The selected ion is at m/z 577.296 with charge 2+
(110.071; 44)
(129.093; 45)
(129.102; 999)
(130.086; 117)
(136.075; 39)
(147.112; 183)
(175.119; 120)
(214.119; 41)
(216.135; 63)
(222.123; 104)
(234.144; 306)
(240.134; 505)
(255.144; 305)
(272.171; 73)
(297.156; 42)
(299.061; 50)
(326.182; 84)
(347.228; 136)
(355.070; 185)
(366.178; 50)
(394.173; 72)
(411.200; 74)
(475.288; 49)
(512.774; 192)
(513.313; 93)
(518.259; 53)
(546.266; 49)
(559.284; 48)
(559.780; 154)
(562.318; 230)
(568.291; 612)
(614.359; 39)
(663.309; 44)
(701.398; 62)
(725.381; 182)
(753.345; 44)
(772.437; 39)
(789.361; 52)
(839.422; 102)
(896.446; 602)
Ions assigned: 147.112 (y1+), 234.144 (y2+), 347.228 (y3+), 475.288 (y4+), 562.318 (y5+), 725.381 (y6+), 839.422 (y7+), 896.446 (y8+), 512.774 (y9++), 129.102 (y1-H2O+), 130.086 (y1-NH3+), 216.135 (y2-H2O+), 240.134 (b2-H2O+), 297.156 (b3-H2O+), 411.200 (b4-H2O+), 568.291 (parent-H2O++), 136.075 (immonium Y)
Candidate: EKGNYSQLSK, probability 99%
Mods: none
Elemental formula: C49H80N14O18
Calculated mass: 1152.5775 Da
Bond coverage: 9 of 9
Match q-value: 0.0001
Source protein: LIM zinc-binding domain-containing protein (AXG93_1520s1470, A0A176VHV1)
Organism: Marchantia polymorpha

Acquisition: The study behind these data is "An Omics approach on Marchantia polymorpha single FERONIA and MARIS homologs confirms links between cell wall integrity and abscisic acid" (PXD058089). Sample origin: Marchantia polymorpha. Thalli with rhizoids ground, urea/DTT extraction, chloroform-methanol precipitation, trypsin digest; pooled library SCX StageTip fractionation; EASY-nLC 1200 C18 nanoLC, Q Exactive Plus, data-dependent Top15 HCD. Experimental condition: run type: fraction series; material: thallus with rhizoids; pooled conditions: Tak-1, Tak-2, Mpfer-1, Mpmri-1; extract: strong cation exchange fractionation; fraction: SCX fraction 8. The peptides result from digestion with trypsin. Fragmentation: HCD; instrument: Q Exactive Plus.